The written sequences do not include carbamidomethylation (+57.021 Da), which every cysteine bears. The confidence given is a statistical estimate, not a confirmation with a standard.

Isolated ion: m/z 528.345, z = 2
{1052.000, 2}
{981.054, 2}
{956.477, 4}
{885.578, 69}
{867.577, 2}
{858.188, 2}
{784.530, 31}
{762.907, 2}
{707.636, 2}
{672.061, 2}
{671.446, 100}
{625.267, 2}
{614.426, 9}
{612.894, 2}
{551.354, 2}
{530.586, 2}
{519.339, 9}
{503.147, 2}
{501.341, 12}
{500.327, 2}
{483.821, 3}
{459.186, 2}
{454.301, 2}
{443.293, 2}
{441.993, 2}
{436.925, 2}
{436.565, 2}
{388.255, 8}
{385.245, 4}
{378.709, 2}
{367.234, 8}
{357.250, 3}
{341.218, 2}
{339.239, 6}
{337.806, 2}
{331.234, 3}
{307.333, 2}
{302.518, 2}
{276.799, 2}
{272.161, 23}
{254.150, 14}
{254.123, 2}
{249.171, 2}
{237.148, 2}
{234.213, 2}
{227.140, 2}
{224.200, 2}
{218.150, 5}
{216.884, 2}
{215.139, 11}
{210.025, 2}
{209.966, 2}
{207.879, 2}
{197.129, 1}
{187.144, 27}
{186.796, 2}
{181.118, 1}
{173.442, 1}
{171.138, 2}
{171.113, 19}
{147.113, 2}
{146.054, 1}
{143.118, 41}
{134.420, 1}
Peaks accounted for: y1 +K = 147.11, y2 +A = 218.15, y3 +L = 331.23, y4 +G = 388.26, y5 +I = 501.34, y6 +I = 614.43, y7 +G = 671.45, y8 +I = 784.53, y9 +T = 885.58, y9^2+ = 443.29, b2 +AV = 171.11, b3 +T = 272.16, b4 +I = 385.25, y10-H2O^2+ = 483.82, b3-H2O = 254.15, b4-H2O = 367.23, a2 = 143.12, a4 = 357.25, p-H2O^2+ = 519.34, int. TI-CO = 187.14, int. TI-H2O = 197.13, int. TI = 215.14, int. GIIG = 341.22
Suggested sequence: AVTIGIIGLAK - almost certain
Modified residues: none; Chemical formula: C49H90N12O13; Monoisotopic mass: 1054.6750 Da; Matched intensity: 83%; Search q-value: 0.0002; Protein match: GTP-binding protein (cbdbA58, A0A916KL88)

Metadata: The biological source of the sample is Dehalococcoides mccartyi CBDB1. Sample details: strain: CBDB1; material: cells; medium: carbonate-buffered synthetic medium with acetate, hydrogen and 1,2,3-trichlorobenzene. Enzymatic digestion was performed using trypsin.